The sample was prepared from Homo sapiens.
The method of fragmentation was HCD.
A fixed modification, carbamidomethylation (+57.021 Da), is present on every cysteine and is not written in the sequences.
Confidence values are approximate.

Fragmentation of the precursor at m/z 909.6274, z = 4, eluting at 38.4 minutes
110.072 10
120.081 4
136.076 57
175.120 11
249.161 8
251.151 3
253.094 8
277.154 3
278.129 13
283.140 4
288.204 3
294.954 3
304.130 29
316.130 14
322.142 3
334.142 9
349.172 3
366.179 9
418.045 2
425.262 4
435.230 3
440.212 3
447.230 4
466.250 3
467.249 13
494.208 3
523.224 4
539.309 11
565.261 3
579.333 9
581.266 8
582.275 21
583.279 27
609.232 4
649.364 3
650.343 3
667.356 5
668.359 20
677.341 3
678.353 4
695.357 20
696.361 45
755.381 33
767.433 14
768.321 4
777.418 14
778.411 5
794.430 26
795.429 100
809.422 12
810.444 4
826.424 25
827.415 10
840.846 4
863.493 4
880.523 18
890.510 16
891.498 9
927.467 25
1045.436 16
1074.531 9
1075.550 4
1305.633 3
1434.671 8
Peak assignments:
175.120: y1 +R
288.204: y2 +L
425.262: y3 +H
539.309: y4 +N
668.359: y5 +E
755.381: y6 +S
826.424: y7 +A
927.467: y8 +T
1074.531: y9 +F
1305.633: y12 +SGS
1434.671: y13 +E
277.154: b2 +YL
440.212: b3 +Y
650.343: y5-H2O
249.161: a2
283.140: internal PGQ
110.072: immonium H
120.081: immonium F
136.076: immonium Y
Candidates:
  YLYNDCPGPGQDTDCRECESGSFTASENHLR (prob. 0.90)
PTMs: only the fixed ones | Chemical formula: C148H219N45O57S3 | Residues whose order the peaks leave open: Y1-L2, N4-C18, S20-S22